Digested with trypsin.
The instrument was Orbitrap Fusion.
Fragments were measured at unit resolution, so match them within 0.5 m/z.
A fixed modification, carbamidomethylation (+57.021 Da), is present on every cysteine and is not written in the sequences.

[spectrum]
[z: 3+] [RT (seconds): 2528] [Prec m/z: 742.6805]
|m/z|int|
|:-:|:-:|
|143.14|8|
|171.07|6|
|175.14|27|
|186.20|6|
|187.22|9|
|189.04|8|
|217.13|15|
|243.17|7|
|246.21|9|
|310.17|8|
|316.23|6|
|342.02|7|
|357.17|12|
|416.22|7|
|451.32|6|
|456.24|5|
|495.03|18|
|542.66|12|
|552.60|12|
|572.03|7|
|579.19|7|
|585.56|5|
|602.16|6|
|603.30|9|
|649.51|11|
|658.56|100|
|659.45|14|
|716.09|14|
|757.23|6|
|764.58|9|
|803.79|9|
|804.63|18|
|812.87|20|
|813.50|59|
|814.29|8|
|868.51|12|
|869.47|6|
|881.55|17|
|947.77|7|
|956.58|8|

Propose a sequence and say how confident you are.
TDVSAQPPDPDDNRDVLTDR [near certain, 99%]

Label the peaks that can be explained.
175.14 (y1+), 189.04 (a2+), 217.13 (b2+), 316.23 (b3+), 495.03 (y8++), 542.66 (y14+++), 552.60 (y9++), 602.16 (b6+), 603.30 (y5+), 649.51 (y11-H2O++), 658.56 (y11++), 716.09 (y12++), 764.58 (y13++)

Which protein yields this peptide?
catalase (MSMEI_6071, I7GAC8), residues 2 to 21.